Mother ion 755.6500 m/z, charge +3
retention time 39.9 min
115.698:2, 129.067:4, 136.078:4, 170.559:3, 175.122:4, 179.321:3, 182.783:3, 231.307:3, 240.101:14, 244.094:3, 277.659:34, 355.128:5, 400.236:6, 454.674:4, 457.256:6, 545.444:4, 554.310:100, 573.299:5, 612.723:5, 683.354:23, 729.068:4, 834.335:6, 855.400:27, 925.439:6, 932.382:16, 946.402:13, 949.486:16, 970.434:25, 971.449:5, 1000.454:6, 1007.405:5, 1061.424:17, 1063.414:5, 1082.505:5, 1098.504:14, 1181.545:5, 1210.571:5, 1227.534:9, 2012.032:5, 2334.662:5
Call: (+42.01)-MREDYDSVEQDGDEPGPQR - fairly high, 90%
Mods: acetylation on the N-terminus
Cleavages seen: 9 of 18
From protein: RNA-binding protein 8A (RBM8A, Q9Y5S9)
Measured neutral mass: 2263.928 Da
Assigned peaks:
115.698:2 <?>, 129.067:4 <?>, 136.078:4 <Y immonium>, 170.559:3 <?>, 175.122:4 <y1>, 179.321:3 <?>, 182.783:3 <?>, 231.307:3 <?>, 240.101:14 <?>, 244.094:3 <QD internal>, 277.659:34 <y5^2+>, 355.128:5 <?>, 400.236:6 <y3>, 454.674:4 <?>, 457.256:6 <y4>, 545.444:4 <?>, 554.310:100 <y5>, 573.299:5 <?>, 612.723:5 <?>, 683.354:23 <y6>, 729.068:4 <?>, 834.335:6 <?>, 855.400:27 <y8>, 925.439:6 <?>, 932.382:16 <?>, 946.402:13 <?>, 949.486:16 <?>, 970.434:25 <y9>, 971.449:5 <?>, 1000.454:6 <?>, 1007.405:5 <?>, 1061.424:17 <?>, 1063.414:5 <?>, 1082.505:5 <?>, 1098.504:14 <y10>, 1181.545:5 <?>, 1210.571:5 <?>, 1227.534:9 <y11>, 2012.032:5 <?>, 2334.662:5 <?>

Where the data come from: Organism(s): Homo sapiens. Digestion enzyme: trypsin. Frag. method: HCD.